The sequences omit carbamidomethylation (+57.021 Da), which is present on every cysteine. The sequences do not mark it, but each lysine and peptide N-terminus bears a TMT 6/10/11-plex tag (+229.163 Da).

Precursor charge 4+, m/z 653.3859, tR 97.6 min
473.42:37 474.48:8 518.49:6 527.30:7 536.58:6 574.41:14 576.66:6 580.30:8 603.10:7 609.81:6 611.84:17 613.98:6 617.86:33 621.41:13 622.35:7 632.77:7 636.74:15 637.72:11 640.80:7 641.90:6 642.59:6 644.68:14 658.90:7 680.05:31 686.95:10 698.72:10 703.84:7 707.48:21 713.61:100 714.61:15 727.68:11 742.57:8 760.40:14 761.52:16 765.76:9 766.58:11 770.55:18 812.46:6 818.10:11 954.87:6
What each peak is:
* 473.42 = y2 +PK
* 574.41 = y3 +T
* 760.40 = y5 +GE
* 536.58 = y8++ +PTL
* 658.90 = y11++ +GST
* 770.55 = b10++
* 617.86 = b13+++ +PTL
* 954.87 = b14++ +G
* 680.05 = b15+++ +E
* 713.61 = b16+++ +T
* 621.41 = y10-H2O++
* 761.52 = b10-H2O++
* 474.48 = y2 13C
Suggested sequence: KIPVFHNGSTPTLGETPK [0.90]
Precursor mass error: -0.2 ppm; Bonds covered: 6 of 17; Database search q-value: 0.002; From protein: Sodium bicarbonate cotransporter 3 (SLC4A7, Q9Y6M7); Location: 548-565; Species: Homo sapiens; Precursor neutral mass: 2609.514 Da; Residues the ladder does not order: K1-N7, G8-T10, P11-L13, P17-K18

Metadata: The material is from Homo sapiens. Proteins were subjected to digestion with trypsin. Mass spectrometer: Orbitrap Fusion. Fragmentation method: CID. Expect fragment mass errors of up to 0.5 m/z.